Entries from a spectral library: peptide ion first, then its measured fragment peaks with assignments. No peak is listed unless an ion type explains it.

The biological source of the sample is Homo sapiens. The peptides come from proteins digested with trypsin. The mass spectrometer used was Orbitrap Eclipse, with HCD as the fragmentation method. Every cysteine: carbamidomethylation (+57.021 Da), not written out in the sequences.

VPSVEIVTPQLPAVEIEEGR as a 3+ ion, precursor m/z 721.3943
- 169.133 ... 11.12 a2
- 175.119 ... 11.96 y1
- 197.127 ... 8.48 b2
- 232.140 ... 10.98 y2
- 268.165 ... 9.71 int PAV
- 397.206 ... 10.05 int PAVE
- 413.203 ... 14.81 int PSVE
- 500.258 ... 52.86 y9²⁺
- 603.300 ... 14.42 y5
- 625.348 ... 16.96 b6
- 669.355 ... 10.56 y12²⁺
- 724.425 ... 16.37 b7
- 732.348 ... 29.18 y6
- 807.459 ... 18.63 b8-H2O
- 825.466 ... 20.15 b8
- 831.422 ... 17.88 y7
- 902.459 ... 14.91 y8
- 999.506 ... 100.00 y9
- 1050.581 ... 20.00 b10
- 1163.655 ... 33.07 b11
Match confidence: firm

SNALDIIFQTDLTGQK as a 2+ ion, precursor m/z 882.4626
- 120.080 ... 37.79 imm F
- 129.102 ... 15.05 y1-H2O
- 130.086 ... 8.36 y1-NH3
- 147.112 ... 15.89 y1
- 157.132 ... 8.56 int AL-CO
- 185.055 ... 12.71 b2-NH3
- 185.128 ... 8.94 int AL
- 201.123 ... 17.18 int LD-CO
- 202.081 ... 97.46 b2
- 229.119 ... 12.06 int LD
- 258.147 ... 7.58 y2-NH3
- 273.119 ... 69.90 b3
- 276.132 ... 11.30 int FQ
- 300.155 ... 15.58 int ALD
- 332.193 ... 21.72 y3
- 386.202 ... 12.68 b4
- 414.197 ... 9.65 int NALD
- 433.240 ... 26.83 y4
- 483.217 ... 9.43 b5-H2O
- 484.202 ... 6.86 b5-NH3
- 501.230 ... 42.43 b5
- 546.324 ... 15.70 y5
- 596.304 ... 6.90 b6-H2O
- 597.293 ... 19.80 b6-NH3
- 614.315 ... 25.86 b6
- 661.356 ... 13.97 y6
- 727.394 ... 19.12 b7
- 762.398 ... 36.61 y7
- 873.448 ... 16.99 parent-H2O²⁺
- 873.940 ... 23.24 parent-NH3²⁺
- 890.453 ... 24.19 y8
- 1002.517 ... 12.36 b9
- 1037.520 ... 100.00 y9
- 1150.607 ... 63.63 y10
- 1263.695 ... 15.49 y11
- 1264.690 ... 17.84 y11+i
- 1331.682 ... 9.57 b12
- 1378.718 ... 31.43 y12
Match confidence: firm